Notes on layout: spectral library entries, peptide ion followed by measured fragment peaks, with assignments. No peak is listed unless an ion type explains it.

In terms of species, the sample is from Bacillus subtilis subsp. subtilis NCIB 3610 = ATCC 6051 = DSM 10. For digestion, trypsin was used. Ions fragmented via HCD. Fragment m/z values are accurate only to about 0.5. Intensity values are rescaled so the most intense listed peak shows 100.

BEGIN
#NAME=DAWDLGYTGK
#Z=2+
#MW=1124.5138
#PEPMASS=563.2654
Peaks
939.4: 37 [y8] / 754.3: 28 [y7 isotope] / 753.2: 100 [y7] / 639.2: 16 [y6 isotope] / 638.3: 61 [y6] /
554.3: 14 [prec-H2O++] / 526.2: 13 [y5 isotope] / 525.2: 60 [y5] / 488.1: 16 [b4] / 470.4: 20 [y8++] /
468.3: 18 [y4] / 373.1: 16 [b3] / 355.1: 8 [b3-H2O] / 305.2: 49 [y3] / 204.2: 31 [y2]
END
ID confidence: confident